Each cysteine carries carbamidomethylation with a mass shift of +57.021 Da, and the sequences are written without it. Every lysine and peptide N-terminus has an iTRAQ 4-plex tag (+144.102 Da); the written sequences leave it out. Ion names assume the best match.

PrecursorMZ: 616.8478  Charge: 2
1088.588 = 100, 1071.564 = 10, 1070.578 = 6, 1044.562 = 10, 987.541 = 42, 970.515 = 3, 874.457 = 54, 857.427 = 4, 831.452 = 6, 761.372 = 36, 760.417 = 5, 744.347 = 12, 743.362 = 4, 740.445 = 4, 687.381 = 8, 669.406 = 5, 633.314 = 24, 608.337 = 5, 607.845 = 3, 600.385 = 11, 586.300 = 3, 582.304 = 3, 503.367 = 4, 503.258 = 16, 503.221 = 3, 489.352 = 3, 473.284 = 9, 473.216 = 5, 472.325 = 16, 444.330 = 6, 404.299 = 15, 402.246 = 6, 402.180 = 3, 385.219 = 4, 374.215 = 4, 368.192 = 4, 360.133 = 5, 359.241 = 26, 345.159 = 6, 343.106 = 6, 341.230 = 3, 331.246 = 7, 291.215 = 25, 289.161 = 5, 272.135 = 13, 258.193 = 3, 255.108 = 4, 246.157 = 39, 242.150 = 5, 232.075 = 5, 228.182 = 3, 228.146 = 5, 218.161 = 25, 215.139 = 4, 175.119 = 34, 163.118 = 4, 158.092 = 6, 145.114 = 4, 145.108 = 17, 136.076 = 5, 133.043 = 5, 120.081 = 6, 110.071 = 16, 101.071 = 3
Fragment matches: y1 +R at 175.119 | y2 +N at 289.161 | y3 +L at 402.246 | y4 +A at 473.284 | y5 +C at 633.314 | y6 +Q at 761.372 | y7 +L at 874.457 | y8 +I at 987.541 | b1 +T at 246.157 | b2 +I at 359.241 | b3 +L at 472.325 | b4 +Q at 600.385 | b5 +C at 760.417 | b6 +A at 831.452 | y1-NH3 at 158.092 | y2-NH3 at 272.135 | y3-NH3 at 385.219 | y6-NH3 at 744.347 | y7-NH3 at 857.427 | y8-NH3 at 970.515 | b2-H2O at 341.230 | a1 at 218.161 | a2 at 331.246 | a3 at 444.330 | parent-H2O^2 at 607.845 | parent-NH3^2 at 608.337 | internal CA at 232.075 | internal LQ at 242.150 | internal CAL at 345.159 | internal QCA at 360.133 | internal LQC at 402.180 | internal LQCA at 473.216 | imm Q at 101.071 | imm C(cam) at 133.043 | intact tag at 145.108
Best match: TILQCALNR
How sure: 99%
Modified residues: only the fixed ones; Molecular formula: C49[13C]3H93N16[15N]O15S; Precursor mass error: -1.5 ppm; Backbone bonds with an ion: 8 of 8; Measured neutral mass: 1231.681 Da; Stretches of unproven order: none

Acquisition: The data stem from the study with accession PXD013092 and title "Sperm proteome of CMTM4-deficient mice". Sample: Mus musculus. Sample conditions: material: sperm; itraq mix: Cmtm4 knockout and wild type. The proteins had been digested by trypsin. MS used: Q Exactive.